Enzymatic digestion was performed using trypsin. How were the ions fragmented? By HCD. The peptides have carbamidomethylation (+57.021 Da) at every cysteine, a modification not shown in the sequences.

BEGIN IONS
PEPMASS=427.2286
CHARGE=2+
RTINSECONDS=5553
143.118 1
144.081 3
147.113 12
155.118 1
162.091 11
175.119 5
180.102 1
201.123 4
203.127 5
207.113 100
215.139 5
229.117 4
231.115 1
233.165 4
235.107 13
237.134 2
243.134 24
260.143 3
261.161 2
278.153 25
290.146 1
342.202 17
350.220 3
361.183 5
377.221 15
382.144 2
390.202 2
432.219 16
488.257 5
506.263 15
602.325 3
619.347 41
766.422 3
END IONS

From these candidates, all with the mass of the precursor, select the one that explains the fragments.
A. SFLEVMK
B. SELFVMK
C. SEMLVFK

The answer is A, SFLEVMK.

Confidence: confident
Interpreted peaks:
  147.113 y(1)
  278.153 y(2)
  377.221 y(3)
  506.263 y(4)
  619.347 y(5)
  766.422 y(6)
  235.107 b(2)
  260.143 y(2)-H2O
  488.257 y(4)-H2O
  602.325 y(5)-NH3
  207.113 a(2)
  201.123 internal EV-CO
  215.139 internal LE-CO
  229.117 internal EV
  231.115 internal VM
  233.165 internal FL-CO
  243.134 internal LE
  261.161 internal FL
  342.202 internal LEV
  390.202 internal FLE